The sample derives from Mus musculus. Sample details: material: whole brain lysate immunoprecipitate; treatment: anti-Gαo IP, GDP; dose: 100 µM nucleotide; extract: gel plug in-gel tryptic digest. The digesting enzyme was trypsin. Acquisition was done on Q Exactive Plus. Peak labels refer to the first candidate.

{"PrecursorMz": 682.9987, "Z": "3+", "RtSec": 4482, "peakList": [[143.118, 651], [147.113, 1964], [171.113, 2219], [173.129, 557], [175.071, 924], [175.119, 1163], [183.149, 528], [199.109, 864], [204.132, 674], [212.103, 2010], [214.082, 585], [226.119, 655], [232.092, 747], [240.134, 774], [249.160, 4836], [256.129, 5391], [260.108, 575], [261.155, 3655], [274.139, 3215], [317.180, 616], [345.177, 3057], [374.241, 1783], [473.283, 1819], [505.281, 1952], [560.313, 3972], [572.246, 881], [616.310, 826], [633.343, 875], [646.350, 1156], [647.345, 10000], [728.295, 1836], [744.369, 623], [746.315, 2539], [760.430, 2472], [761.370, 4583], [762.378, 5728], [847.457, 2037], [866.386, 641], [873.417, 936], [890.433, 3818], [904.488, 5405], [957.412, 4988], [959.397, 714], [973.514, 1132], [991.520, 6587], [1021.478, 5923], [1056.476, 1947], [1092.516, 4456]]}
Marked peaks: 175.119 y1 +R | 473.283 y4 +GLQ | 560.313 y5 +S | 647.345 y6 +S | 760.430 y7 +L | 847.457 y8 +S | 904.488 y9 +G | 991.520 y10 +S | 572.246 b5 | 746.315 b7 +SS | 957.412 b9 +PN | 1056.476 b10 +V | 973.514 y10-H2O | 728.295 b7-H2O | 143.118 int. GL-CO | 171.113 int. GL | 175.071 int. SS | 212.103 int. PN | 214.082 int. SGS-H2O | 232.092 int. SGS | 345.177 int. SGSL
Match: FAEHSSSPNVSGSLSSGLQR (prob. 99%)
Modifications: none
Formula: C85H135N27O32
Monoisotopic mass: 2045.9766 Da
Mass error: -1.2 ppm